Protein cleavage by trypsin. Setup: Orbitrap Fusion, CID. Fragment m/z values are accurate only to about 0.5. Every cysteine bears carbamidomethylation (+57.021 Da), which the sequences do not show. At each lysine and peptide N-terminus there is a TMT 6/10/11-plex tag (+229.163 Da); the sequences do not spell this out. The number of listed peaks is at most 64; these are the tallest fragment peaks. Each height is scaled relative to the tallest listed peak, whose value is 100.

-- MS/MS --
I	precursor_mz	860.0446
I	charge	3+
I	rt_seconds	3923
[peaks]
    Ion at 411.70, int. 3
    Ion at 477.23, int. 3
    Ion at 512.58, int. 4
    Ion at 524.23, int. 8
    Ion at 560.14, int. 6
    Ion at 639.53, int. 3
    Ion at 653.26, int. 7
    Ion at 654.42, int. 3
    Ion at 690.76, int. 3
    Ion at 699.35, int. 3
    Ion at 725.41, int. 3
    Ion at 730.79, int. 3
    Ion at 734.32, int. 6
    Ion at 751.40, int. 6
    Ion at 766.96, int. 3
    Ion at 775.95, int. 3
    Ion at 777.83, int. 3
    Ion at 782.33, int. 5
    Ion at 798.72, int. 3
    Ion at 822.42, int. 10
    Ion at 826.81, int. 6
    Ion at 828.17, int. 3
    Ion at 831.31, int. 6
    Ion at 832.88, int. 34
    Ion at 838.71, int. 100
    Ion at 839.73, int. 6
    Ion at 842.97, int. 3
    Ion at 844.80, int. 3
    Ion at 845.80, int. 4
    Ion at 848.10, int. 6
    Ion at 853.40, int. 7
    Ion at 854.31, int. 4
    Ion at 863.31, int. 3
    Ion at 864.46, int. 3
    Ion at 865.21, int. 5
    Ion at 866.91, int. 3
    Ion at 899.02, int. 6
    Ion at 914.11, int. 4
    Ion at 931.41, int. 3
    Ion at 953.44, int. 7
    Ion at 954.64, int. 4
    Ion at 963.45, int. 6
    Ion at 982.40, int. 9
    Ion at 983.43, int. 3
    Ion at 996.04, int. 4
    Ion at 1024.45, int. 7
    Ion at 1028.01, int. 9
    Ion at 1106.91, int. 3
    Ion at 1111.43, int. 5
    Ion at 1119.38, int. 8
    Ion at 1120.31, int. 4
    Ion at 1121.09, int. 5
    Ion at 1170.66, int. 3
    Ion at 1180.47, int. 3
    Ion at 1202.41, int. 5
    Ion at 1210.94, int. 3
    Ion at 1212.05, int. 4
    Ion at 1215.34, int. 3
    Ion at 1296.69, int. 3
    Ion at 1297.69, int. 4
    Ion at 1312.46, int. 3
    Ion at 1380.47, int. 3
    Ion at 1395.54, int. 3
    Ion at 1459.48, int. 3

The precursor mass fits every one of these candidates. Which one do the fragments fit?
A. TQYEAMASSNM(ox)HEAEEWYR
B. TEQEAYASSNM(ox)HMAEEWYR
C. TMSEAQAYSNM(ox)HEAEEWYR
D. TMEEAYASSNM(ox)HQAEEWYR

A: TQYEAMASSNM(ox)HEAEEWYR.

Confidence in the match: 99%
Assignments: y(3)+ = 524.23 | y(4)+ = 653.26 | y(4)+ 13C = 654.42 | y(10)++ = 690.76 | b(4)+ = 751.40 | y(12)++ = 777.83 | y(5)+ = 782.33 | b(5)+ = 822.42 | y(6)+ = 853.40 | y(6)+ 13C = 854.31 | b(13)++ = 863.31 | b(14)++ = 899.02 | b(6)+ = 953.44 | b(15)++ = 963.45 | y(7)+ = 982.40 | y(7)+ 13C = 983.43 | b(7)+ = 1024.45 | b(16)++ = 1028.01 | b(8)+ = 1111.43 | y(8)+ = 1119.38 | y(8)+ 13C = 1120.31 | b(17)++ = 1121.09 | y(10)+ = 1380.47